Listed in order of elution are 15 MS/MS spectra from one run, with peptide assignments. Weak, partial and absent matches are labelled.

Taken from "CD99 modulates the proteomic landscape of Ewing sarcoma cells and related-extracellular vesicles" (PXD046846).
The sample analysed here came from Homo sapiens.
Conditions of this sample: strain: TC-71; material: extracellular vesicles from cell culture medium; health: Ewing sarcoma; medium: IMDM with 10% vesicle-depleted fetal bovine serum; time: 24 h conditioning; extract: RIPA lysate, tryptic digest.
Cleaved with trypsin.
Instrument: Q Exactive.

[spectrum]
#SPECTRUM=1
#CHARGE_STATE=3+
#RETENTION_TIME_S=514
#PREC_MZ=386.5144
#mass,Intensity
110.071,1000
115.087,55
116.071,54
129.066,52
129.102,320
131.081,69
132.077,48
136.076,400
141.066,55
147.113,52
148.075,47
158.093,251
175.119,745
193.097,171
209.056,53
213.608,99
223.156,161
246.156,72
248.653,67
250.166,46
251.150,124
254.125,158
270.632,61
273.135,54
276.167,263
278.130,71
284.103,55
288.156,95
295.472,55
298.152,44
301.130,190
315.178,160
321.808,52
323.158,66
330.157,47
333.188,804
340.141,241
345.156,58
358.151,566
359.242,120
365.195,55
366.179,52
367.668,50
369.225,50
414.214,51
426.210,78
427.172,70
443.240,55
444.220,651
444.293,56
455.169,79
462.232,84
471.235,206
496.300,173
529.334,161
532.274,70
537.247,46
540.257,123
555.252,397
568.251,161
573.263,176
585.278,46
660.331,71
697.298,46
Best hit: not identified

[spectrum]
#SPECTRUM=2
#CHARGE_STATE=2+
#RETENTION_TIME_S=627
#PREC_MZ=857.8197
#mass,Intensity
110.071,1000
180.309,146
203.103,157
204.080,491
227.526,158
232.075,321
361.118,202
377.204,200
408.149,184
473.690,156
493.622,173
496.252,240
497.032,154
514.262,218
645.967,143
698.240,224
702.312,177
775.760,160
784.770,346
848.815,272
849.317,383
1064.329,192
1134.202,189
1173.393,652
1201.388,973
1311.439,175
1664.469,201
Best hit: C[Carbamidomethyl]AEENC[Carbamidomethyl]FMHHTEK with a sodium ion in place of a proton (+21.982 Da) (unlocalised) (strong)
Ions assigned: 110.07 is imm H; 204.08 is a2; 232.08 is b2; 361.12 is b3; 377.20 is y3; 496.25 is y4-H2O; 514.26 is y4; 775.76 is b12-H2O²⁺; 784.77 is b12²⁺; 848.82 is prec-H2O²⁺; 849.32 is prec-NH3²⁺; 1064.33 is b8; 1173.39 is a9; 1201.39 is b9

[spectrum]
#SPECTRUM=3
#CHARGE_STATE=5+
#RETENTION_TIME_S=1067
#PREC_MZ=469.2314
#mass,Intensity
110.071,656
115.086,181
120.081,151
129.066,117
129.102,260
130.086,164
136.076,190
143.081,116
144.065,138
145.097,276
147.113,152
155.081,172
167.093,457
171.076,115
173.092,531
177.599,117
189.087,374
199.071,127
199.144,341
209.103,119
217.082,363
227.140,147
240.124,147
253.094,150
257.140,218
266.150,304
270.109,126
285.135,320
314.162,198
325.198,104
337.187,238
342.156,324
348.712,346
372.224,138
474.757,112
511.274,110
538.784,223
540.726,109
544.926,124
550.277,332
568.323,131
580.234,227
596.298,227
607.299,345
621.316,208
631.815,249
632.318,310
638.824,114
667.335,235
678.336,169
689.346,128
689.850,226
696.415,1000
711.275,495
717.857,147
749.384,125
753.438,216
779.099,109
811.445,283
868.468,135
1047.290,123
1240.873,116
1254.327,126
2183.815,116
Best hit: HFPPAAATDTAADAH[Carbamidomethyl]DPARPGAK (very weak) / HFPPAAATDTAAD[Carbamidomethyl]AHDPARPGAK (very weak) / HFPPAAATDTAADAHD[Carbamidomethyl]PARPGAK (very weak)
Ions assigned, assuming the first: 110.07 is imm H; 120.08 is imm F; 129.10 is y1-H2O; 130.09 is y1-NH3; 147.11 is y1; 240.12 is b4²⁺; 257.14 is a2; 266.15 is int(PPA); 285.14 is b2; 325.20 is int(PAR); 337.19 is int(PPAA); 348.71 is y7²⁺; 372.22 is y4; 538.78 is y10²⁺; 550.28 is b5; 596.30 is y11²⁺; 621.32 is b6; 631.82 is y12²⁺; 632.32 is y12²⁺+i; 667.34 is y13²⁺; 696.42 is y7; 717.86 is y14²⁺; 811.45 is y8

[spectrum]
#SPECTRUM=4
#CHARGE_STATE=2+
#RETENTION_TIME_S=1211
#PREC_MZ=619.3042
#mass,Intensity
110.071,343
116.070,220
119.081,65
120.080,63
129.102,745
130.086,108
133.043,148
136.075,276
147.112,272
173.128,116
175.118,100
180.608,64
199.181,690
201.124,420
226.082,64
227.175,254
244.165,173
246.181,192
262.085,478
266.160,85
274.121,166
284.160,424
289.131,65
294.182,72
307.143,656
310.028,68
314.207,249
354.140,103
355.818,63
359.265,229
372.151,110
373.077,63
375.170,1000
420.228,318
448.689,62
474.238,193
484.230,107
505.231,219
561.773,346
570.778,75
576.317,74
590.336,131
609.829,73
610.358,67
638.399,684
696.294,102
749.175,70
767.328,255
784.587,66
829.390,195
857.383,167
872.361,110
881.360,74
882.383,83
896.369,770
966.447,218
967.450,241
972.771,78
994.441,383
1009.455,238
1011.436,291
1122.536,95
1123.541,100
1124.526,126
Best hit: LLEAC[Carbamidomethyl]TFHKP and a sodium ion in place of a proton (+21.982 Da), position not fixed by the fragments (strong)
Ions assigned: 110.07 is imm H; 116.07 is y1; 120.08 is imm F; 133.04 is imm C(cam); 199.18 is a2; 227.18 is b2; 244.17 is y2; 561.77 is b9²⁺; 829.39 is a7; 857.38 is b7; 966.45 is a8; 967.45 is a8+i; 994.44 is b8; 1011.44 is y8; 1122.54 is b9; 1123.54 is b9+i; 1124.53 is y9

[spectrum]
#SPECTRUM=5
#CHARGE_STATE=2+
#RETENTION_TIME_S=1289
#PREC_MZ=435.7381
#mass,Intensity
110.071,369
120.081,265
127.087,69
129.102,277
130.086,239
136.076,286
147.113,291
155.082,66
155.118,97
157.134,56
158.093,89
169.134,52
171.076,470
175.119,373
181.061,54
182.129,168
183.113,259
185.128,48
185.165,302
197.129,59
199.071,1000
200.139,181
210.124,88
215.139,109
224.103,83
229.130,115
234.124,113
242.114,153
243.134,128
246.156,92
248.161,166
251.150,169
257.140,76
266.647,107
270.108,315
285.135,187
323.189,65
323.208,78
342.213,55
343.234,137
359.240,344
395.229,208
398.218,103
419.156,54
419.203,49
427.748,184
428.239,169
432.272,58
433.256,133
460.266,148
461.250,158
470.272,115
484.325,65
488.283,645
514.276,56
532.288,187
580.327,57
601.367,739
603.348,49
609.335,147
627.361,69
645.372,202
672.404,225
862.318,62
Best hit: [Delta:H(2)C(2)]-DGALELAR (strong)
Ions assigned: 157.13 is int(AL-CO); 158.09 is y1-NH3; 171.08 is a2; 175.12 is y1; 181.06 is b2-H2O; 185.13 is int(AL); 199.07 is b2; 215.14 is int(LE-CO); 229.13 is y2-NH3; 242.11 is a3; 243.13 is int(LE); 246.16 is y2; 270.11 is b3; 342.21 is y3-NH3; 359.24 is y3; 470.27 is y4-H2O; 488.28 is y4; 601.37 is y5; 672.40 is y6

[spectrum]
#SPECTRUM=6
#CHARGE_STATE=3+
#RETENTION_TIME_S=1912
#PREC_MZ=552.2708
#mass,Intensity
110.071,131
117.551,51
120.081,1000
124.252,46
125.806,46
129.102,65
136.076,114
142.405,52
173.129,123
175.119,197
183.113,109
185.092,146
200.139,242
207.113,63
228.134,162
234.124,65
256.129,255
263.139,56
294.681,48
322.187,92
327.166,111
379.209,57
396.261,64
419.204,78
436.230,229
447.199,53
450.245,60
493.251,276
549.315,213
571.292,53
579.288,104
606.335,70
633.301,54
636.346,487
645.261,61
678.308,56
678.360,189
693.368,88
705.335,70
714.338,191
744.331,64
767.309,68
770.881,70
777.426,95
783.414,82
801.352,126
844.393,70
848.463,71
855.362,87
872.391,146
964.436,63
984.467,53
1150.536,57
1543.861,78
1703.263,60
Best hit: NLYH[Carbamidomethyl]SEAFSINFR (weak) / NLYHSE[Carbamidomethyl]AFSINFR (very weak)
Ions assigned, assuming the first: 110.07 is imm H; 120.08 is imm F; 136.08 is imm Y; 175.12 is y1; 200.14 is a2; 228.13 is b2; 322.19 is y2; 419.20 is y3-NH3; 436.23 is y3; 549.32 is y4; 636.35 is y5; 705.34 is y11-H2O²⁺; 714.34 is y11²⁺; 770.88 is y12²⁺; 783.41 is y6; 801.35 is b6; 844.39 is a7; 855.36 is b7-NH3; 872.39 is b7

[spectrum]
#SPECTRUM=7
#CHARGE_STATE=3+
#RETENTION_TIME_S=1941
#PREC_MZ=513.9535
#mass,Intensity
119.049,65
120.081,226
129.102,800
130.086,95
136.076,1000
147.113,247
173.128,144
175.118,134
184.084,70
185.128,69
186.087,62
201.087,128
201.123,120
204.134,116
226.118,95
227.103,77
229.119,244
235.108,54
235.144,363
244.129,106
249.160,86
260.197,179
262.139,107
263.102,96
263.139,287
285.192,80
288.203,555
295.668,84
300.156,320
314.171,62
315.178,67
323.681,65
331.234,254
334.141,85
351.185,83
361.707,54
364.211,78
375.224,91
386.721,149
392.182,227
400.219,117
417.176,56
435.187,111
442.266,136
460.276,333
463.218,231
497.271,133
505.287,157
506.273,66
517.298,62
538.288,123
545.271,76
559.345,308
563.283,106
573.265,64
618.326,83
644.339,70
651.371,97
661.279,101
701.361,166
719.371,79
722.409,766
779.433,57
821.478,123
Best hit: [Carbamidomethyl]-VKDFATVYVEAIK (weak) / VK[Carbamidomethyl]DFATVYVEAIK (very weak)
Ions assigned, assuming the first: 120.08 is imm F; 129.10 is a1; 130.09 is y1-NH3; 136.08 is imm Y; 147.11 is y1; 173.13 is int(TV-CO); 185.13 is int(AI); 201.09 is int(EA); 201.12 is int(TV); 229.12 is int(VE); 235.11 is int(DF-CO); 235.14 is int(VY-CO); 244.13 is int(KD); 260.20 is y2; 263.10 is int(DF); 263.14 is int(VY); 285.19 is b2; 300.16 is int(VEA); 314.17 is int(EAI); 331.23 is y3; 334.14 is int(DFA); 351.19 is b6-H2O²⁺; 361.71 is y6²⁺; 392.18 is int(YVE); 400.22 is b3; 435.19 is int(DFAT); 442.27 is y4-H2O; 460.28 is y4; 463.22 is int(YVEA); 559.35 is y5; 618.33 is b5; 701.36 is b6-H2O; 719.37 is b6; 722.41 is y6; 821.48 is y7

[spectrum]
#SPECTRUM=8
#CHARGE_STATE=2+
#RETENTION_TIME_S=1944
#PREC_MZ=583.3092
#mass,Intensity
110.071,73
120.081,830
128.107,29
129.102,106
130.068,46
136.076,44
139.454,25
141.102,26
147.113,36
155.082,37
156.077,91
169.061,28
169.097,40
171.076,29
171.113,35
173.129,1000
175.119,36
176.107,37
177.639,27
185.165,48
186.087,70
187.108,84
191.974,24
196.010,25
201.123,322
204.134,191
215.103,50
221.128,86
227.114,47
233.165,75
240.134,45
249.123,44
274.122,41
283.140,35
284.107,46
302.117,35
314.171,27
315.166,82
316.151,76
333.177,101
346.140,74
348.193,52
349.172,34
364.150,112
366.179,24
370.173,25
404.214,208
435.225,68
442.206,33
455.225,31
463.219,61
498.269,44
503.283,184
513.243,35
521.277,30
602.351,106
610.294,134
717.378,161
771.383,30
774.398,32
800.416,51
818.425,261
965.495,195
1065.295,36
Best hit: SLFTDVVAEK[Carbamidomethyl] (weak) / SLFTDVVAE[Carbamidomethyl]K (very weak)
Ions assigned, assuming the first: 120.08 is imm F; 171.11 is int(VA); 173.13 is a2; 187.11 is y1-NH3; 201.12 is b2; 204.13 is y1; 215.10 is int(DV); 221.13 is int(FT-CO); 249.12 is int(FT); 314.17 is int(DVV); 315.17 is y2-H2O; 316.15 is y2-NH3; 333.18 is y2; 346.14 is int(FTD-H2O); 348.19 is b3; 364.15 is int(FTD); 404.21 is y3; 463.22 is int(FTDV); 503.28 is y4; 602.35 is y5; 717.38 is y6; 800.42 is y7-H2O; 818.43 is y7; 965.50 is y8

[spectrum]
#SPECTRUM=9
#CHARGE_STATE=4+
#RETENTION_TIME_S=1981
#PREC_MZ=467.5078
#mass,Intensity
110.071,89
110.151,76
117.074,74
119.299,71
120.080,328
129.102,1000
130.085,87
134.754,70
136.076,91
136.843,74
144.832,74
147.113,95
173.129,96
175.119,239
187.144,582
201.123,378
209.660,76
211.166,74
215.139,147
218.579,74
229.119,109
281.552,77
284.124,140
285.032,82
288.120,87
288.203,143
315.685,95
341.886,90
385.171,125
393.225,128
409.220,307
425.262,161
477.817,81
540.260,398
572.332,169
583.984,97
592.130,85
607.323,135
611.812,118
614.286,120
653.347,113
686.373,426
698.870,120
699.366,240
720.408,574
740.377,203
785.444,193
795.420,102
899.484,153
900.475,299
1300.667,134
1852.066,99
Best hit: VELKPGETLN[Deamidated]VNFHLR (strong)
Ions assigned: 110.07 is imm H; 120.08 is imm F; 175.12 is y1; 201.12 is a2; 229.12 is b2; 284.12 is int(PGE); 288.12 is int(GET); 288.20 is y2; 385.17 is int(PGET); 393.23 is y6²⁺; 425.26 is y3; 572.33 is y4; 686.37 is y5; 699.37 is y12²⁺; 785.44 is y6; 900.48 is y7; 1300.67 is y11

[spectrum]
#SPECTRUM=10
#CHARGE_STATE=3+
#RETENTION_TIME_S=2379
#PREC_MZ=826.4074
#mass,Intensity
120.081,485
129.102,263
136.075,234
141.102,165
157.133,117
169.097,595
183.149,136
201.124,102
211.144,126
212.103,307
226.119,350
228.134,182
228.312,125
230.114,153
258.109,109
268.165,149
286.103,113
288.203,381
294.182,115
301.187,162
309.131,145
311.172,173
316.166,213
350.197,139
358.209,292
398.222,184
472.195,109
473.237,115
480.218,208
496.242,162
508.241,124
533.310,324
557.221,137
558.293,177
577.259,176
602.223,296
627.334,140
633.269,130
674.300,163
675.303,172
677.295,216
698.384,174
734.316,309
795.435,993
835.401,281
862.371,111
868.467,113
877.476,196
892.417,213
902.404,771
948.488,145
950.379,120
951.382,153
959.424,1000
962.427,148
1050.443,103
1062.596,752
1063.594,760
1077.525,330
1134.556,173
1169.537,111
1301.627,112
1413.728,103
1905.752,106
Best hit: KDEFPFALEVQTLPQTC[Carbamidomethyl]DGPK[Carbamidomethyl] (weak) / KDEFPFALEVQTLPQTC[Carbamidomethyl]D[Carbamidomethyl]GPK (very weak)
Ions assigned, assuming the first: 120.08 is imm F; 226.12 is b2-H2O; 301.19 is y2; 316.17 is int(PFA); 358.21 is y3; 473.24 is y4; 480.22 is y8²⁺; 558.29 is int(PFALE); 602.22 is int(PQTC[Carbamidomethyl]D); 633.27 is y5; 734.32 is y6; 835.40 is b7; 862.37 is y7; 948.49 is b8; 959.42 is y8; 1077.53 is b9; 1301.63 is y11

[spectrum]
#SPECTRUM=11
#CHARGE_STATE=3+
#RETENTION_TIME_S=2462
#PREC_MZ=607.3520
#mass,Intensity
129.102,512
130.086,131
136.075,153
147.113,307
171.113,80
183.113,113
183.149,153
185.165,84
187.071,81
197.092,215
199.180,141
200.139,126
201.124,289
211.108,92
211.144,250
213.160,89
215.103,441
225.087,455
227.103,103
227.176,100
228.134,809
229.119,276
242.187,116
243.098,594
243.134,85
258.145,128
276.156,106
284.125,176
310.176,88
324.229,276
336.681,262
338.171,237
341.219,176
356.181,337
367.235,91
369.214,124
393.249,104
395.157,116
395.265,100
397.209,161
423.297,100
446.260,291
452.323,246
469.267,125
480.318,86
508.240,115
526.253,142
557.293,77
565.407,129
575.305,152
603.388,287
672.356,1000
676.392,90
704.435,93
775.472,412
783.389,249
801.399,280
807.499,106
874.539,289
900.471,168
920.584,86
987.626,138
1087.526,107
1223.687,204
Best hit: [Delta:H(2)C(2)]-DTIIKPLLVEPEGLEK (strong)
Ions assigned: 129.10 is y1-H2O; 130.09 is y1-NH3; 147.11 is y1; 171.11 is int(GL); 183.15 is int(PL-CO); 185.17 is int(LV-CO); 187.07 is int(EG); 199.18 is int(II-CO); 201.12 is int(VE-CO); 211.11 is int(VE-H2O); 211.14 is int(PL); 213.16 is int(LV); 215.10 is a2; 225.09 is b2-H2O; 227.10 is int(EP); 227.18 is int(II); 229.12 is int(VE); 242.19 is int(IK); 243.10 is b2; 243.13 is int(LE); 258.15 is y2-H2O; 276.16 is y2; 284.13 is int(PEG); 324.23 is int(PLL); 336.68 is y6²⁺; 338.17 is b3-H2O; 356.18 is b3; 397.21 is int(PEGL); 423.30 is int(PLLV); 446.26 is y4; 452.32 is int(IIKP); 469.27 is b4; 526.25 is int(PEGLE); 557.29 is y5-H2O; 575.31 is y5; 672.36 is y6; 676.39 is y12²⁺; 783.39 is y7-H2O; 801.40 is y7; 807.50 is b7; 900.47 is y8; 920.58 is b8; 1223.69 is y11

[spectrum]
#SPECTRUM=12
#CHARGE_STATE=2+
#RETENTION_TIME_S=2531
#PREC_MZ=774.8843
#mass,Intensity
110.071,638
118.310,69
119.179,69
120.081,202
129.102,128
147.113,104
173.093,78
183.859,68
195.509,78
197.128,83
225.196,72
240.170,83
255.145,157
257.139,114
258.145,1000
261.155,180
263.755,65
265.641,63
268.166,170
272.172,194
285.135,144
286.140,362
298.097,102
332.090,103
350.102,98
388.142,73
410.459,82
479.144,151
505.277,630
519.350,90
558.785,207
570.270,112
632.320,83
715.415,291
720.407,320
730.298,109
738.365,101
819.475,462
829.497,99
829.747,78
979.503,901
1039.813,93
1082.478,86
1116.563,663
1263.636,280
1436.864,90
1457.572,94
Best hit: D[Carbamidomethyl]LFHC[Carbamidomethyl]VSFTLPR (weak) / [Carbamidomethyl]-DLFHC[Carbamidomethyl]VSFTLPR (very weak)
Ions assigned, assuming the first: 110.07 is imm H; 120.08 is imm F; 255.15 is y2-NH3; 257.14 is int(FH-CO); 258.15 is a2; 272.17 is y2; 285.14 is int(FH); 286.14 is b2; 298.10 is int(HC[Carbamidomethyl]); 558.79 is y9²⁺; 570.27 is b4; 632.32 is y10²⁺; 720.41 is y6; 730.30 is b5; 819.48 is y7; 979.50 is y8; 1116.56 is y9; 1263.64 is y10

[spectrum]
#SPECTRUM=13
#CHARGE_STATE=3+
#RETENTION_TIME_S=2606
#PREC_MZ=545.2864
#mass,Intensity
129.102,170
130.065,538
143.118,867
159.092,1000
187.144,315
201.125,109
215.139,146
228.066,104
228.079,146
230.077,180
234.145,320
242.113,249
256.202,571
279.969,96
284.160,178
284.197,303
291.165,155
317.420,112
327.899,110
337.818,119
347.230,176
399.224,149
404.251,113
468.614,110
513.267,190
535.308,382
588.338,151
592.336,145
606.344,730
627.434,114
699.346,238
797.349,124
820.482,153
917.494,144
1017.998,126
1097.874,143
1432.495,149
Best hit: [Carbamidomethyl]-LLDNWDTLASTLSK (moderate)
Ions assigned: 129.10 is y1-H2O; 143.12 is a1; 159.09 is imm W; 187.14 is int(TL-CO); 201.13 is int(LS); 215.14 is int(TL); 230.08 is int(DN); 234.15 is y2; 256.20 is a2; 284.20 is b2; 347.23 is y3; 399.22 is b3; 513.27 is b4; 535.31 is y5; 588.34 is y6-H2O; 606.34 is y6; 699.35 is b5; 797.35 is b6-NH3; 820.48 is y8; 917.49 is y9-H2O

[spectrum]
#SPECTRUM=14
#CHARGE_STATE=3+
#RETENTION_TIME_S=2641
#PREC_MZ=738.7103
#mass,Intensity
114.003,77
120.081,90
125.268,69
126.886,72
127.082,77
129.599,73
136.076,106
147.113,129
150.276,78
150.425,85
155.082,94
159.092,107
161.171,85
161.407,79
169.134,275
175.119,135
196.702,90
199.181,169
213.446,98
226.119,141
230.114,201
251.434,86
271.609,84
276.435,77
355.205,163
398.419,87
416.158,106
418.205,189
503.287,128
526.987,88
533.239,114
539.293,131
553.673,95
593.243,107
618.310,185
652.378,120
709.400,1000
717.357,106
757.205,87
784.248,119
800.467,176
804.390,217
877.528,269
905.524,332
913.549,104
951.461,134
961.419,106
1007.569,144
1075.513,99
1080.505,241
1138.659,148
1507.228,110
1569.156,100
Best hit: [Delta:H(2)C(2)]-VREQLGPVTQEFWDNLEK (strong)
Ions assigned: 120.08 is imm F; 147.11 is y1; 159.09 is imm W; 355.21 is b6²⁺; 416.16 is int(WDN); 503.29 is y4; 539.29 is b4; 618.31 is y5; 652.38 is b5; 709.40 is b6; 804.39 is y6; 877.53 is a8; 905.52 is b8; 951.46 is y7; 1080.51 is y8

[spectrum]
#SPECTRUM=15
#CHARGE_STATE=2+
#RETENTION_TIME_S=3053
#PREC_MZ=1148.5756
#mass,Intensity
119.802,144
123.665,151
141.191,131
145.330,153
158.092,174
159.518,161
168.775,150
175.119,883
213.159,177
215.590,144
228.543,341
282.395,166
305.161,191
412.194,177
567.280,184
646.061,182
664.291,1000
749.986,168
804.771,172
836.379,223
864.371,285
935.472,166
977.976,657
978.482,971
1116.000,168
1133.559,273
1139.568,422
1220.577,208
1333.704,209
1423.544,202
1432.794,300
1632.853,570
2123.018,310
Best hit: IVEGQDAEVGLSPWQVMLFR, carrying a sodium ion in place of a proton (+21.982 Da) at an undetermined site (weak)
Ions assigned: 158.09 is y1-NH3; 175.12 is y1; 213.16 is b2; 305.16 is y2-NH3; 412.19 is int(PWQ); 664.29 is b6; 836.38 is a8; 864.37 is b8; 1133.56 is b11; 1139.57 is prec-H2O²⁺; 1220.58 is b12; 1333.70 is y11; 1432.79 is y12; 1632.85 is y14